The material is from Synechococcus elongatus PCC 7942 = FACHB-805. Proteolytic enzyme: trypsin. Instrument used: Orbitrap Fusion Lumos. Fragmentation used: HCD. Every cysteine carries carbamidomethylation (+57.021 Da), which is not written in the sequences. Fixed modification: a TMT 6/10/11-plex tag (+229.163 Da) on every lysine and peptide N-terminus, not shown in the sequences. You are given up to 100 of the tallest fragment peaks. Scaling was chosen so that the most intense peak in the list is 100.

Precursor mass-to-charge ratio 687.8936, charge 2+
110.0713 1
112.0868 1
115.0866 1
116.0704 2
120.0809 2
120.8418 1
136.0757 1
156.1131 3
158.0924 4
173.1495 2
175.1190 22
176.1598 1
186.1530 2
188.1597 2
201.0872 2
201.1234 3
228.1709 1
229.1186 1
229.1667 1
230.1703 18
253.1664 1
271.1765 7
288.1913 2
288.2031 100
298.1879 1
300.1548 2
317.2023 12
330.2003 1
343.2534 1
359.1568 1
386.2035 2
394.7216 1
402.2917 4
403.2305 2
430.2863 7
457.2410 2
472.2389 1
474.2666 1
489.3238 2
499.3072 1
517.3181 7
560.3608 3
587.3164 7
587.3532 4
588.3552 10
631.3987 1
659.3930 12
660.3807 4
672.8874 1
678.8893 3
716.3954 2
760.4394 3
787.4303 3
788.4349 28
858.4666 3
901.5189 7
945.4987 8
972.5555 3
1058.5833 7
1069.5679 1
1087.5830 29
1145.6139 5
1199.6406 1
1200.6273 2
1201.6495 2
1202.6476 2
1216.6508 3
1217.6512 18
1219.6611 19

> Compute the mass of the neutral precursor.
That works out to 1373.773 Da: (m/z − 1.00728) × 2.

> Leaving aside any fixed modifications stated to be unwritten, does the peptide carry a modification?
Negative.

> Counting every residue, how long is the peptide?
Peptide length = 11 residues.

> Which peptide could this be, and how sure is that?
* SLSAAEIADLR: 0.99

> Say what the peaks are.
288.20 -> y2 | 1087.58 -> b9 | 788.43 -> b6 | 175.12 -> y1 | 230.17 -> intact tag | 317.20 -> b1 | 659.39 -> b5 | 588.36 -> b4 | 945.50 -> y9 | 901.52 -> b7 | 517.32 -> b3 | 430.29 -> b2 | 1058.58 -> y10 | 271.18 -> y2-NH3 | 402.29 -> a2 | 587.35 -> y5 | 158.09 -> y1-NH3 | 787.43 -> y7 | 858.47 -> y8 | 560.36 -> a4 | 972.56 -> b8 | 760.44 -> a6 | 678.89 -> precursor-H2O^2 | 201.12 -> internal-LS | 386.20 -> y3-NH3 | 403.23 -> y3 | 300.15 -> internal-IAD | 489.32 -> a3 | 716.40 -> y6 | 457.24 -> y4-NH3 | 201.09 -> internal-AE | 474.27 -> y4 | 112.09 -> immonium R-NH3 | 1069.57 -> b9-H2O | 359.16 -> internal-SAAE | 229.12 -> internal-DL | 499.31 -> b3-H2O | 631.40 -> a5